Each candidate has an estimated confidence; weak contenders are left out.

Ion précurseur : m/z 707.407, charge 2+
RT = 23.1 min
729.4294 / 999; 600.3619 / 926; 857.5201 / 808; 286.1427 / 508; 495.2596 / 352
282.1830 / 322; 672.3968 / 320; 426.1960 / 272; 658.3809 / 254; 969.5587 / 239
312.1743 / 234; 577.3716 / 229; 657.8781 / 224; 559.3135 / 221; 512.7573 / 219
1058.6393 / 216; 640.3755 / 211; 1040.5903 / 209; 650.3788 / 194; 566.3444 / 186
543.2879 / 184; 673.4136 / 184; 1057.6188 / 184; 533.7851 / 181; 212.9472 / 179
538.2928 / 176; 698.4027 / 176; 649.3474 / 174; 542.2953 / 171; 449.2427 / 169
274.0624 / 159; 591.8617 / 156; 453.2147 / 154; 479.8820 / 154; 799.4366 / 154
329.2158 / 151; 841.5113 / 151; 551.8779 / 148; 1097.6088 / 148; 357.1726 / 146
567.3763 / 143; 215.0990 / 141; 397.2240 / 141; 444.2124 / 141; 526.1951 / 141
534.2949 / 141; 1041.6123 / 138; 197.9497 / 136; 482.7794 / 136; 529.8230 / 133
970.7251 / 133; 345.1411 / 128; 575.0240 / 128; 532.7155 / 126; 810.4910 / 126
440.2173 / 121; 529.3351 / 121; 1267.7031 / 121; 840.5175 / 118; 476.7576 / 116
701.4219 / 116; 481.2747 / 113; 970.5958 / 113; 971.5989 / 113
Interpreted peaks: 729.4294 -> y7 | 600.3619 -> y12²⁺ | 857.5201 -> y8 | 286.1427 -> b3 | 672.3968 -> y6 | 426.1960 -> b5-H2O | 658.3809 -> y13²⁺ M+1 | 657.8781 -> y13²⁺ | 559.3135 -> y5 | 1040.5903 -> y10-NH3 | 1057.6188 -> y10 | 533.7851 -> b11-NH3²⁺ | 698.4027 -> prec-H2O²⁺ | 649.3474 -> y13-NH3²⁺ | 542.2953 -> b11²⁺ | 329.2158 -> internal SLK | 357.1726 -> b4 | 215.0990 -> b2 | 444.2124 -> b5 | 345.1411 -> internal DAAS | 1267.7031 -> b13 | 476.7576 -> b10-NH3²⁺ | 970.5958 -> y9 | 971.5989 -> y9 M+1
Best hit: VDAASLKGLNNLAK
Certainty: 0.99
Runners-up: none in contention
Modifications: none | Calculated monoisotopic mass: 1412.7987 Da | Cleavages seen: 11 of 13

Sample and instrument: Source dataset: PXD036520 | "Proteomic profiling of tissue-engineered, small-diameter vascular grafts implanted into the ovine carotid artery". The sample originates from Ovis aries. enzyme=trypsin. Data acquired on timsTOF Pro.